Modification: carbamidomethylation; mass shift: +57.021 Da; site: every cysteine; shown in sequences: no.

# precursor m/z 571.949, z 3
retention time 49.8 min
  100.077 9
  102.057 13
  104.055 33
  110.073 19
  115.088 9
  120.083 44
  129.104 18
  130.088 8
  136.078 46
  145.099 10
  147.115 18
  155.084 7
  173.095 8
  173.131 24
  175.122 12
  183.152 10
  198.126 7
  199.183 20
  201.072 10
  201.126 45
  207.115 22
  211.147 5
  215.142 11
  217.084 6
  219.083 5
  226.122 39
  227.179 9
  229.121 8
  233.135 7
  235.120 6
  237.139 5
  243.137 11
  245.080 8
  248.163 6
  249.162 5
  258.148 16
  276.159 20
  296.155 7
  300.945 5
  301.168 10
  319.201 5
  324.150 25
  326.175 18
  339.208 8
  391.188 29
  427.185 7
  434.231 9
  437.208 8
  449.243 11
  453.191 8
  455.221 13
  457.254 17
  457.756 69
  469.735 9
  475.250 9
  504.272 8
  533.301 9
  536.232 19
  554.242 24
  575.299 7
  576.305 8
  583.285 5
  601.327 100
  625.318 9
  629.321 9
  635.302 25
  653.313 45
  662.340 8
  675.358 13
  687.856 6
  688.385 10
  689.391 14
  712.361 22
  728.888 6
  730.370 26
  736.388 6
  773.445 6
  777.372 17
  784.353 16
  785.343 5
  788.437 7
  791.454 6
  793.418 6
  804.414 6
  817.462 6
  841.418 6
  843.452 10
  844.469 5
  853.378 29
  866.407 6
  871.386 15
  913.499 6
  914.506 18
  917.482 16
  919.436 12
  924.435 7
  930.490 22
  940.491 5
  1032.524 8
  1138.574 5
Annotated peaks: 102.057 -> imm E | 104.055 -> imm M | 110.073 -> imm H | 129.104 -> y1-H2O | 130.088 -> y1-NH3 | 147.115 -> y1 | 258.148 -> y2-H2O | 276.159 -> y2 | 296.155 -> a2 | 301.168 -> y5^2+ | 324.150 -> b2 | 391.188 -> y3 | 453.191 -> b3 | 455.221 -> internal-EPID | 504.272 -> y4 | 536.232 -> b4-H2O | 554.242 -> b4 | 601.327 -> y5 | 625.318 -> a5 | 635.302 -> b5-H2O | 653.313 -> b5 | 712.361 -> y6-H2O | 730.370 -> y6 | 784.353 -> b6 | 843.452 -> y7 | 853.378 -> b7-H2O | 871.386 -> b7 | 930.490 -> y8
Ranked matches:
* HWETVMSIEPIDEK (0.99)
Calculated mass: 1712.8080 Da
Bonds covered: 12 of 13
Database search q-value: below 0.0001
Source protein: Chorismate synthase (aroC, A0A2R8A3T9)
Location: 83-96
Measured neutral mass: 1712.825 Da
Likely also present: DLPQIWNQK, 2+, precursor 571.31. Ions: 229.121 -> b2 | 326.175 -> b3 | 575.299 -> y4 | 688.385 -> y5 | 913.499 -> y7

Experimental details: The sample: material: bacterial cells; medium: meat simulation medium; time: exponential growth phase. Digestion was done with trypsin. Fragmentation was carried out by HCD, with Q Exactive HF-X as the instrument.